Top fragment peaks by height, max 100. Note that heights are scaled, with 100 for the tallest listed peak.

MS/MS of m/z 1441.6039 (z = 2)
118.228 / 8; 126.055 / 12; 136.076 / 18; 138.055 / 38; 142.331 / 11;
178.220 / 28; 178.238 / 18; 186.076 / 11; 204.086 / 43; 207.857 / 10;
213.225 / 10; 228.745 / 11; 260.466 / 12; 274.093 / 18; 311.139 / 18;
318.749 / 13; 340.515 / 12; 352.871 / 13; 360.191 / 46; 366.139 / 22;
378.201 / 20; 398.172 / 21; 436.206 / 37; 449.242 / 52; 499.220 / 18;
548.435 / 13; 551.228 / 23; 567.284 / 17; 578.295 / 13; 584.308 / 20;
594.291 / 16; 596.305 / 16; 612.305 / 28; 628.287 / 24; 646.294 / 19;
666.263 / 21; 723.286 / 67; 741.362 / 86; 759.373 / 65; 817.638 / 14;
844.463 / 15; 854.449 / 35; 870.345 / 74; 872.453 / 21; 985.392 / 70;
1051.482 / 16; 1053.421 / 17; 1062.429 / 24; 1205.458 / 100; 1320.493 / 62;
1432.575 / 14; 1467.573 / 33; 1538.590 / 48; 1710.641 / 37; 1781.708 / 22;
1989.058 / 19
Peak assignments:
ion	m/z
imm(Y)	136.076
internal-YF	311.139
b3-H2O	360.191
b3	378.201
internal-YAY	398.172
y4	436.206
b4	449.242
internal-TYAY	499.220
y5	551.228
a5	584.308
b5-H2O	594.291
b5	612.305
y6	666.263
y7	723.286
b6-H2O	741.362
b6	759.373
a7	844.463
b7-H2O	854.449
y8	870.345
b7	872.453
y9	985.392
y21-H2O++	1053.421
y21++	1062.429
y11	1205.458
y12	1320.493
prec-H2O++	1432.575
y13	1467.573
y14	1538.590
y16	1710.641
y17	1781.708
Possible sequences:
1. LTYAYFIGGDAGDAFDGYDFGDDSSDK | very strong, 99%
Modifications: none; Precursor mass error: +1.9 ppm; Explained intensity: 72%; Residues whose order the peaks leave open: L1-Y3, G8-D10, G12-D13, G17-Y18, S24-K27

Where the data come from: The protein sample was treated with trypsin for digestion. Acquisition details: instrument Orbitrap Fusion Lumos, fragmentation HCD.